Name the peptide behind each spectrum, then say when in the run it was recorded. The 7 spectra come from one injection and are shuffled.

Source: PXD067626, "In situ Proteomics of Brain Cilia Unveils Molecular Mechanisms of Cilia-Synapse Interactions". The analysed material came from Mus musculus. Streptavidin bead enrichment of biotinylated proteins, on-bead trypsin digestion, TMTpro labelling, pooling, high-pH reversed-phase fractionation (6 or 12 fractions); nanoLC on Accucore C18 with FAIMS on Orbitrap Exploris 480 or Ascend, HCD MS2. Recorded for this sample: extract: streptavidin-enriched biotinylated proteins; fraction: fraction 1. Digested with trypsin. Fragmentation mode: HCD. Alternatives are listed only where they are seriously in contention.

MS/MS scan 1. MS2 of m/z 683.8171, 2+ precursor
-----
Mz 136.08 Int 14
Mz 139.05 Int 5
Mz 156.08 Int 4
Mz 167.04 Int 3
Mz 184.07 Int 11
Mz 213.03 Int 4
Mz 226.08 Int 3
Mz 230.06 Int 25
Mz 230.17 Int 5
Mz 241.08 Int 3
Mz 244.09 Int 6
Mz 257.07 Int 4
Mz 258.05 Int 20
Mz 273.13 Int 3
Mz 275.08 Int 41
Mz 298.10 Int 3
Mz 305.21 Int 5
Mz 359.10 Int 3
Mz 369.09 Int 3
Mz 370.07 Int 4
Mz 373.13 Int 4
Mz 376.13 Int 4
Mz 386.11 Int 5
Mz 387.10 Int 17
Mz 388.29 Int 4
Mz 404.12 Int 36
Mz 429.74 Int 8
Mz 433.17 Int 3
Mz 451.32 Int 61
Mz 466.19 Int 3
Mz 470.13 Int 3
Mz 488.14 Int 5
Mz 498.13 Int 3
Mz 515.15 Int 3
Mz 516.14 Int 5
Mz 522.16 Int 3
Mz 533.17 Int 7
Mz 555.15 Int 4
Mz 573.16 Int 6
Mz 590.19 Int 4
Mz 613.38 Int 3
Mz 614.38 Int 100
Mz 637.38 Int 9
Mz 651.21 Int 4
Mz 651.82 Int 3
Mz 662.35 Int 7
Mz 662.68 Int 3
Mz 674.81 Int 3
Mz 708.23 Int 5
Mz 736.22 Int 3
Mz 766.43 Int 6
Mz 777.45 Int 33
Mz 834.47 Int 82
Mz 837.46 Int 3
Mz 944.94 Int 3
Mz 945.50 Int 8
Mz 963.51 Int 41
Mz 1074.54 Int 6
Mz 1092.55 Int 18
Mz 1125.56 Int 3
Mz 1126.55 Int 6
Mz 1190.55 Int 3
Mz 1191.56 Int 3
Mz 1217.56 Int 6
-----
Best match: C[+57.0215]NEEGYYK[+304.2071]
How sure: near certain, 99%
Competing matches: none found
Interpreted peaks:
* 451.32 = y1
* 614.38 = y2
* 777.45 = y3
* 834.47 = y4
* 963.51 = y5
* 1092.55 = y6
* 275.08 = b2
* 404.12 = b3
* 533.17 = b4
* 590.19 = b5
* 945.50 = y5-H2O
* 1074.54 = y6-H2O
* 257.07 = b2-H2O
* 258.05 = b2-NH3
* 386.11 = b3-H2O
* 387.10 = b3-NH3
* 515.15 = b4-H2O
* 516.14 = b4-NH3
* 573.16 = b5-NH3
* 736.22 = b6-NH3
* 376.13 = a3
* 674.81 = p-H2O++
* 226.08 = internal NE-H2O
* 244.09 = internal NE
* 373.13 = internal NEE
* 136.08 = immonium Y
* 305.21 = tag ion
Retention time: 17.8 min

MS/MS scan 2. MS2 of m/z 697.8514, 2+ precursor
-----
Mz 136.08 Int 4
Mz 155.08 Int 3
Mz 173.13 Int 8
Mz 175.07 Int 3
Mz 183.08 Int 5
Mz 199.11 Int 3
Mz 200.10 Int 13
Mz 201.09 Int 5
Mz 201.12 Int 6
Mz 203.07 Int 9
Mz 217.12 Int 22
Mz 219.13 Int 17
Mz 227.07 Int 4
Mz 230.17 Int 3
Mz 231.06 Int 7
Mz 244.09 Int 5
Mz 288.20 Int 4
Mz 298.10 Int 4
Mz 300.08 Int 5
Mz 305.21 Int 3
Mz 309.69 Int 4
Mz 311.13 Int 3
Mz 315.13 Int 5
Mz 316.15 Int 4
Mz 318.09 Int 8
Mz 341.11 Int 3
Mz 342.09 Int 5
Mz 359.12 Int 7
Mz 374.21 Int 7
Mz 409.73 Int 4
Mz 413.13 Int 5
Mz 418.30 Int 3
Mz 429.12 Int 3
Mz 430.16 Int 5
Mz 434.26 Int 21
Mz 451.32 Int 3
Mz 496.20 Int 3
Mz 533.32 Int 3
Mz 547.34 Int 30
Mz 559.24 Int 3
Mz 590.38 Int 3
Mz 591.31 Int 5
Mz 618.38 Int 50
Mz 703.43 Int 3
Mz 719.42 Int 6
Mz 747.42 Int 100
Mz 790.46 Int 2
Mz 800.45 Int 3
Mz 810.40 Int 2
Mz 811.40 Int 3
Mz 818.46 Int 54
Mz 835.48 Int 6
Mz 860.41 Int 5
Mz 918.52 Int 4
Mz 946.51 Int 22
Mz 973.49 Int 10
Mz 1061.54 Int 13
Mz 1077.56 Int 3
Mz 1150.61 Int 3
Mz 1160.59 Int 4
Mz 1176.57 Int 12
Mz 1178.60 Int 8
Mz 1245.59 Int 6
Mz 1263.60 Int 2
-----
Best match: [+304.2071]-ELAEAQDDSI
How sure: near certain, 99%
Competing matches: none found
Interpreted peaks:
* 219.13 = y2
* 434.26 = b1
* 547.34 = b2
* 618.38 = b3
* 747.42 = b4
* 818.46 = b5
* 946.51 = b6
* 1061.54 = b7
* 1176.57 = b8
* 1263.60 = b9
* 201.12 = y2-H2O
* 316.15 = y3-H2O
* 559.24 = y5-H2O
* 800.45 = b5-H2O
* 1245.59 = b9-H2O
* 590.38 = a3
* 719.42 = a4
* 790.46 = a5
* 918.52 = a6
* 175.07 = internal DS-CO
* 183.08 = internal AE-H2O
* 200.10 = internal AQ
* 201.09 = internal AE
* 203.07 = internal DS
* 231.06 = internal DD
* 244.09 = internal QD
* 300.08 = internal DDS-H2O
* 315.13 = internal AQD
* 318.09 = internal DDS
* 359.12 = internal QDD
* 430.16 = internal AQDD
* 305.21 = tag ion
Retention time: 47.5 min

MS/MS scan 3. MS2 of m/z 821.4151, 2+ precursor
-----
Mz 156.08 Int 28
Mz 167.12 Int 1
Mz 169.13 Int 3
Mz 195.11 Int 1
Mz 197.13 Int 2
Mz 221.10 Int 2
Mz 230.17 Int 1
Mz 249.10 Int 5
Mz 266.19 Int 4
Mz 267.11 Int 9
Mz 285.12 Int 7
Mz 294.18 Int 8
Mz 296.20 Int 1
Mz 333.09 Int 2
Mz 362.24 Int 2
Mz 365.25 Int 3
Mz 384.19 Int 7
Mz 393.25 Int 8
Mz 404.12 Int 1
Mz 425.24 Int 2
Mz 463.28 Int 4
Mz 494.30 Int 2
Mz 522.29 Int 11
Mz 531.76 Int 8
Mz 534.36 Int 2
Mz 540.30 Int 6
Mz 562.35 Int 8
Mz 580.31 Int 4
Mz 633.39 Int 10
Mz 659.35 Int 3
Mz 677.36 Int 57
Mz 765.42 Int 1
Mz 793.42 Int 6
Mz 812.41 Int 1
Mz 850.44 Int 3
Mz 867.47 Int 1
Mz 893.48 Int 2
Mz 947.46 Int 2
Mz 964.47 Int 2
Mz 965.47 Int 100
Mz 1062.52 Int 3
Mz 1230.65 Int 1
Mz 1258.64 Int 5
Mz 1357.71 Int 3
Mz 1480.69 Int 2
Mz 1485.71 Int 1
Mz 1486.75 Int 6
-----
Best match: [+304.2071]-GTVAC[+57.0215]GDPPVVEH
How sure: near certain, 99%
Competing matches: none found
Interpreted peaks:
* 156.08 = y1
* 285.12 = y2
* 384.19 = y3
* 580.31 = y5
* 677.36 = y6
* 362.24 = b1
* 463.28 = b2
* 562.35 = b3
* 633.39 = b4
* 793.42 = b5
* 850.44 = b6
* 965.47 = b7
* 1062.52 = b8
* 1258.64 = b10
* 1357.71 = b11
* 1486.75 = b12
* 267.11 = y2-H2O
* 659.35 = y6-H2O
* 947.46 = b7-H2O
* 534.36 = a3
* 765.42 = a5
* 1230.65 = a10
* 812.41 = p-H2O++
* 167.12 = internal PP-CO
* 169.13 = internal PV-CO
* 195.11 = internal PP
* 197.13 = internal PV
* 294.18 = internal PPV
* 296.20 = internal PVV
* 333.09 = internal C[+57.0215]GD
* 393.25 = internal PPVV
* 404.12 = internal AC[+57.0215]GD
* 425.24 = internal PVVE
* 522.29 = internal PPVVE
Retention time: 32.5 min

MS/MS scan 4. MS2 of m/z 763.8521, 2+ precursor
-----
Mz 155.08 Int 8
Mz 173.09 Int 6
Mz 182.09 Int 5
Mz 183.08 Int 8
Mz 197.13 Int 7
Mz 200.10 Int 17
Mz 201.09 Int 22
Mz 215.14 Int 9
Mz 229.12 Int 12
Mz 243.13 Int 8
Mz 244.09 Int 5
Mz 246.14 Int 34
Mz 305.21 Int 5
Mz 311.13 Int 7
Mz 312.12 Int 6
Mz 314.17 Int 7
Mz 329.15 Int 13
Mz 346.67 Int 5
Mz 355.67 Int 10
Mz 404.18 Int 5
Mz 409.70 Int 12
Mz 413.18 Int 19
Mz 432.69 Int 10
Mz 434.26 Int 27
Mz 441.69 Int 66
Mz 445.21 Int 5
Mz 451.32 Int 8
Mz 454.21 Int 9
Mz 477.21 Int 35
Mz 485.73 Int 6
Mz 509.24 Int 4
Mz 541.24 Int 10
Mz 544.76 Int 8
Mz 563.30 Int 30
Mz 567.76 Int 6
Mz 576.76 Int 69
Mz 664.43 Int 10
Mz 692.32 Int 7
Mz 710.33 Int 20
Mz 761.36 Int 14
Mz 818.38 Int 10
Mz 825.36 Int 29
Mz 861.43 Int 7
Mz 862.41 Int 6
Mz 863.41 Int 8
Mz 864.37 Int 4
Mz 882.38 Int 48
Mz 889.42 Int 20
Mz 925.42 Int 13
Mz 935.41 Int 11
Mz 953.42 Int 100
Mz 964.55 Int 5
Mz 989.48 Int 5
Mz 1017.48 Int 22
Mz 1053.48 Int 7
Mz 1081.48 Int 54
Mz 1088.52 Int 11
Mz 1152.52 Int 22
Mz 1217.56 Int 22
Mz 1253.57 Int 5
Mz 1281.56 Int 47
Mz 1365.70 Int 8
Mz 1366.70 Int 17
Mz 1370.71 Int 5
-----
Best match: [+304.2071]-EEM[+15.9949]DGAQAELN
How sure: near certain, 99%
Competing matches: none found
Interpreted peaks:
* 246.14 = y2
* 434.26 = b1
* 563.30 = b2
* 710.33 = b3
* 825.36 = b4
* 882.38 = b5
* 953.42 = b6
* 1081.48 = b7
* 1152.52 = b8
* 1281.56 = b9
* 229.12 = y2-NH3
* 692.32 = b3-H2O
* 761.36 = b4-CH4SO
* 818.38 = b5-CH4SO
* 864.37 = b5-H2O
* 889.42 = b6-CH4SO
* 935.41 = b6-H2O
* 1017.48 = b7-CH4SO
* 1088.52 = b8-CH4SO
* 1217.56 = b9-CH4SO
* 925.42 = a6
* 1053.48 = a7
* 1253.57 = a9
* 173.09 = internal AE-CO
* 183.08 = internal AE-H2O
* 200.10 = internal AQ
* 201.09 = internal AE
* 215.14 = internal EL-CO
* 243.13 = internal EL
* 244.09 = internal DGA
* 311.13 = internal QAE-H2O
* 314.17 = internal AEL
* 329.15 = internal QAE
* 305.21 = tag ion
Retention time: 22.0 min

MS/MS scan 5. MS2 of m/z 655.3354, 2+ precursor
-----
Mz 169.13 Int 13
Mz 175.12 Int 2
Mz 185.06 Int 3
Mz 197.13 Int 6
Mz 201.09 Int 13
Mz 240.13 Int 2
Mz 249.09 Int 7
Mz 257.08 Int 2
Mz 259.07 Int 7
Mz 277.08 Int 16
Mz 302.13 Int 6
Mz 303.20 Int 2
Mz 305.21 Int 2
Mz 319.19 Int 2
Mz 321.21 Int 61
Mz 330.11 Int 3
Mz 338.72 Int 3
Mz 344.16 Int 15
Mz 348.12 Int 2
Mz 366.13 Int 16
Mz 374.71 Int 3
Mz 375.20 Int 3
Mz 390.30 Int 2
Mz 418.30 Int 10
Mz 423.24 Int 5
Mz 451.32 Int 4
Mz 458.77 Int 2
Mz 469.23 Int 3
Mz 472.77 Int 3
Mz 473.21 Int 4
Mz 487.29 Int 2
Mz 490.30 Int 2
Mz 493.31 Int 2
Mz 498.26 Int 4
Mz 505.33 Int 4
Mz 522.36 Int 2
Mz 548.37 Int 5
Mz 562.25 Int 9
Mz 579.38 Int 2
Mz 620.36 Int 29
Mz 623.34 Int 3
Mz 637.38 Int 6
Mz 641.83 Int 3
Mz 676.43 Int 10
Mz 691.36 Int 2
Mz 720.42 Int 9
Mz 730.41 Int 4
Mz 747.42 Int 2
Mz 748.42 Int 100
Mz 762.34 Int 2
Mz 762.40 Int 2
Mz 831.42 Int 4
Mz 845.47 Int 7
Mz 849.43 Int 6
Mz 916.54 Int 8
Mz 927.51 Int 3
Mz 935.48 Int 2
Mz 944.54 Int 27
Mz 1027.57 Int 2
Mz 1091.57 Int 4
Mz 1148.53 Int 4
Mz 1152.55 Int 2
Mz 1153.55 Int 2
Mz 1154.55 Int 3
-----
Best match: [+304.2071]-LSDQPVM[+15.9949]EA
How sure: near certain, 99%
Competing matches: none found
Interpreted peaks:
* 366.13 = y3
* 562.25 = y5
* 418.30 = b1
* 505.33 = b2
* 620.36 = b3
* 748.42 = b4
* 845.47 = b5
* 944.54 = b6
* 1091.57 = b7
* 201.09 = y2-H2O
* 302.13 = y3-CH4SO
* 348.12 = y3-H2O
* 498.26 = y5-CH4SO
* 730.41 = b4-H2O
* 927.51 = b6-NH3
* 1027.57 = b7-CH4SO
* 390.30 = a1
* 720.42 = a4
* 916.54 = a6
* 623.34 = p-CH4SO++
* 169.13 = internal PV-CO
* 197.13 = internal PV
* 249.09 = internal M[+15.9949]E-CO
* 259.07 = internal M[+15.9949]E-H2O
* 277.08 = internal M[+15.9949]E
* 344.16 = internal PVM[+15.9949]
* 473.21 = internal PVM[+15.9949]E
* 305.21 = tag ion
Retention time: 38.2 min

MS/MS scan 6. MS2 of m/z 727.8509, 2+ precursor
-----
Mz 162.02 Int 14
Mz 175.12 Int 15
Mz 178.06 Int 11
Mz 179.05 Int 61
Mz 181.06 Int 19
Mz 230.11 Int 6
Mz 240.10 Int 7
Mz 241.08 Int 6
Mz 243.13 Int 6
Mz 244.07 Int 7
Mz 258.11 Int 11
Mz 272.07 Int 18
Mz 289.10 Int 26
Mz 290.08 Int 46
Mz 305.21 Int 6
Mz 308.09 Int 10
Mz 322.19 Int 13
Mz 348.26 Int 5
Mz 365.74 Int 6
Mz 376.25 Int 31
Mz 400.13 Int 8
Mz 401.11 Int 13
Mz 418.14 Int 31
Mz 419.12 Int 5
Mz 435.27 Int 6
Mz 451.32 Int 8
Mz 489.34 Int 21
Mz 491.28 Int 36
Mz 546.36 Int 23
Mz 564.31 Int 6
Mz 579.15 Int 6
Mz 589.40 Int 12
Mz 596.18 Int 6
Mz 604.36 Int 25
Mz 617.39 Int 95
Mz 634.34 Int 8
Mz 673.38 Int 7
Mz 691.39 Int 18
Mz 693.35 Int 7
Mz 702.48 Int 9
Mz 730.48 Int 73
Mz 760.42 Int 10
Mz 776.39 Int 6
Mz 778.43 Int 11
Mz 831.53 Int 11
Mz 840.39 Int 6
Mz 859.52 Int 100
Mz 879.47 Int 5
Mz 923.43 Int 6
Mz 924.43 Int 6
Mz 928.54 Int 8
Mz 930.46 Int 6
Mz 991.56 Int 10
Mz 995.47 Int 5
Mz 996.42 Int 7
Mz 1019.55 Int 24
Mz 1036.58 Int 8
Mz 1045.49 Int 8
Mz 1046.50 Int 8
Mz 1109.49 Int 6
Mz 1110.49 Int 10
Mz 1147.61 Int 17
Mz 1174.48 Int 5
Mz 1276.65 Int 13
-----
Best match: [+304.2071]-ALGALEC[+57.0215]QEC[+57.0215]
How sure: near certain, 99%
Competing matches: none found
Interpreted peaks:
* 179.05 = y1
* 308.09 = y2
* 596.18 = y4
* 376.25 = b1
* 489.34 = b2
* 546.36 = b3
* 617.39 = b4
* 730.48 = b5
* 859.52 = b6
* 1019.55 = b7
* 1147.61 = b8
* 1276.65 = b9
* 290.08 = y2-H2O
* 418.14 = y3-H2O
* 419.12 = y3-NH3
* 579.15 = y4-NH3
* 348.26 = a1
* 589.40 = a4
* 702.48 = a5
* 831.53 = a6
* 991.56 = a7
* 230.11 = internal QE-CO
* 240.10 = internal QE-H2O
* 243.13 = internal LE
* 258.11 = internal QE
* 289.10 = internal C[+57.0215]Q
* 305.21 = tag ion
Retention time: 53.1 min

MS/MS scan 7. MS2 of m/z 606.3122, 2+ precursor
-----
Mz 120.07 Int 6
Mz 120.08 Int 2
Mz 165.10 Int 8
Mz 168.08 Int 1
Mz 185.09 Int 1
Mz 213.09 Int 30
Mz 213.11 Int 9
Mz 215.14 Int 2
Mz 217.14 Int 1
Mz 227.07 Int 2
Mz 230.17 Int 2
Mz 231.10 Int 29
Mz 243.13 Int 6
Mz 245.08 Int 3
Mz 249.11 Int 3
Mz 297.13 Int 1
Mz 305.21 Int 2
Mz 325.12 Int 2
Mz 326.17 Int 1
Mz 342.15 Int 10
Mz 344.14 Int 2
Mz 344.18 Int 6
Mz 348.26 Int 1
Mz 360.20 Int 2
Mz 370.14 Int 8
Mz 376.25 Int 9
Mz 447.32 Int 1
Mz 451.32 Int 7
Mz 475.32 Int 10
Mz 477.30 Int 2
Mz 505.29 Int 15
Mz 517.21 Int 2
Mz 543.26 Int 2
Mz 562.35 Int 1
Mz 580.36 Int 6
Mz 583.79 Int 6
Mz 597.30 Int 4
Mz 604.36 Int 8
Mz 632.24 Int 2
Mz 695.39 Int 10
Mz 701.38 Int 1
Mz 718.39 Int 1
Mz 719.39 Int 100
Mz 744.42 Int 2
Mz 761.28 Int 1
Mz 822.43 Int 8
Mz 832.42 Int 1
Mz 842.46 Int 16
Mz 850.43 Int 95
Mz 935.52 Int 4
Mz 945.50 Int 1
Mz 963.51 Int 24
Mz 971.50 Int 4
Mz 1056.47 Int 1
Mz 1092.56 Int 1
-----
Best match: [+304.2071]-AVEDMLET
How sure: near certain, 99%
Competing matches: none found
Interpreted peaks:
* 120.07 = y1
* 249.11 = y2
* 376.25 = b1
* 475.32 = b2
* 604.36 = b3
* 719.39 = b4
* 850.43 = b5
* 963.51 = b6
* 1092.56 = b7
* 231.10 = y2-H2O
* 344.18 = y3-H2O
* 701.38 = b4-H2O
* 832.42 = b5-H2O
* 945.50 = b6-H2O
* 348.26 = a1
* 447.32 = a2
* 822.43 = a5
* 935.52 = a6
* 597.30 = p-H2O++
* 215.14 = internal LE-CO
* 227.07 = internal ED-H2O
* 243.13 = internal LE
* 245.08 = internal ED
* 344.14 = internal VED
* 305.21 = tag ion
Retention time: 64.6 min